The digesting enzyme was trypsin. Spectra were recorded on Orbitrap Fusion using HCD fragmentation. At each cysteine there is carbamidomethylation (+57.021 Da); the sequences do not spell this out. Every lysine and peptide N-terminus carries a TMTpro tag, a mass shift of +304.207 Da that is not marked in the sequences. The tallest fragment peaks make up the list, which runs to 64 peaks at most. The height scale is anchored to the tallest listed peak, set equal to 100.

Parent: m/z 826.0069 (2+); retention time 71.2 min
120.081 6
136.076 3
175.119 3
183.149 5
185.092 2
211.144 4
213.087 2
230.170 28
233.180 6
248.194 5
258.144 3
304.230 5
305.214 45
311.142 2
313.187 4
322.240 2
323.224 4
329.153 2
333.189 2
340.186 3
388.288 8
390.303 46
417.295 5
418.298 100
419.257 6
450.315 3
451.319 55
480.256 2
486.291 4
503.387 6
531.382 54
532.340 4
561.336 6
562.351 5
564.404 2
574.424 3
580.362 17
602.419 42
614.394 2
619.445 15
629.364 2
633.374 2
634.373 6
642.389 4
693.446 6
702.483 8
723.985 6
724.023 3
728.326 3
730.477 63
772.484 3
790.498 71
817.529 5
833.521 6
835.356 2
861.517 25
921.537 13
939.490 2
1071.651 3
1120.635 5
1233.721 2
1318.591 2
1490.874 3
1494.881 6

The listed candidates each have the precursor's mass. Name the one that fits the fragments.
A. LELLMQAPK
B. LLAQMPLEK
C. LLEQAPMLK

Answer: B
Matches (b and y ions) = 3 for A, 13 for B and 6 for C.

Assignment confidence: confident, 99%
Identified fragments:
- int. PL-CO, 183.149
- int. PL, 211.144
- cleaved tag, 305.214
- int. LAQ, 313.187
- int. PLE, 340.186
- a1, 390.303
- b1, 418.298
- y1, 451.319
- a2, 503.387
- b2, 531.382
- y2-H2O, 562.351
- a3, 574.424
- y2, 580.362
- b3, 602.419
- y3, 693.446
- a4, 702.483
- b4, 730.477
- y4-H2O, 772.484
- y4, 790.498
- a5, 833.521
- b5, 861.517
- y5, 921.537
- b7, 1071.651
- y7, 1120.635
- y8, 1233.721